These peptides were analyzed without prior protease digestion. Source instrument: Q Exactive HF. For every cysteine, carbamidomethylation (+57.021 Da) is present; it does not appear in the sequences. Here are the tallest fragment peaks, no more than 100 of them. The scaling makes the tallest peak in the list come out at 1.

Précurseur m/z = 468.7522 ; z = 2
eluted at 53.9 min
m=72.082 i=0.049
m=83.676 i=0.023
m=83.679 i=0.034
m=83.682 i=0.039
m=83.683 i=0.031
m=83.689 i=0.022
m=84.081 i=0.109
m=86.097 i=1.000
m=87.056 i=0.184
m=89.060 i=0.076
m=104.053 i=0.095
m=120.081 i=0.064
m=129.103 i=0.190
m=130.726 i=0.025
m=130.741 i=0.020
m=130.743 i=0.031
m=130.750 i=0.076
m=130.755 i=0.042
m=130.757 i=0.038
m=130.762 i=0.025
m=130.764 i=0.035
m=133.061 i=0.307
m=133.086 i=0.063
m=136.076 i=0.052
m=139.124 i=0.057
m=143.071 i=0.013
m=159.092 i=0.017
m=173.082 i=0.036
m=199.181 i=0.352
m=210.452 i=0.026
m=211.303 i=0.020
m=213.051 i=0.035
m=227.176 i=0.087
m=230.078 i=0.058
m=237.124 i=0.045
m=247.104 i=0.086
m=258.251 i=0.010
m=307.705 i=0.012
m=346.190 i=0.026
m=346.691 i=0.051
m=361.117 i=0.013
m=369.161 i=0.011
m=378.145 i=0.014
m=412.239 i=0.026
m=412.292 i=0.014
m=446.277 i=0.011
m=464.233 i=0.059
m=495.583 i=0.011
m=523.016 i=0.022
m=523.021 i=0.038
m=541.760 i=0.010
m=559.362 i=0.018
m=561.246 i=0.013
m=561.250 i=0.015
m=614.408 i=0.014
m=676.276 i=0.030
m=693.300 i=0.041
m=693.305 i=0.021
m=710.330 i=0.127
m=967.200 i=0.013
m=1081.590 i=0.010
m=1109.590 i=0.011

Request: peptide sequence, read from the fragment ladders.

For the precursor at m/z 468.7522 in charge state 2+, the neutral mass is 935.490 Da.

From the C-terminus, the y series, with water plus one proton (19.018) as its origin:
y1 133.061: +114.043 = N
y2 247.104: +114.043 = N
y3 378.145: +131.041 = M
y? 710.330: +332.185 = unidentified residues
MH+ - last y ion: 226.17 = a gap consistent with L/I + L/I

b-ion ladder, read starting at the N-terminus, from a single proton (1.007):
b2 227.176: +226.169 = a gap consistent with L/I + L/I
b4 412.292: +185.116 = a gap, perhaps G + K
b5 559.362: +147.070 = F
MH+ minus water minus the last b ion: 359.12 = unidentified residues

Putting the steps together: [226.169][185.116]FMNN. This is not a full sequence.

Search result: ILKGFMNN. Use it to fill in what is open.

226.169 Da is IL, whose residues add up to 226.168.
185.116 Da is KG, whose residues add up to 185.116.
Its calculated mass is 935.490 Da, and the precursor gives 935.490.

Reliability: confident
Assignments: [(84.081, "imm K-NH3"), (86.097, "imm L/I"), (87.056, "imm N"), (104.053, "imm M"), (120.081, "imm F"), (133.061, "y1"), (199.181, "a2"), (227.176, "b2"), (230.078, "y2-NH3"), (247.104, "y2"), (361.117, "y3-NH3"), (378.145, "y3"), (412.292, "b4"), (446.277, "internal LKGF"), (464.233, "internal KGFM"), (559.362, "b5"), (693.300, "y6-NH3"), (710.330, "y6")]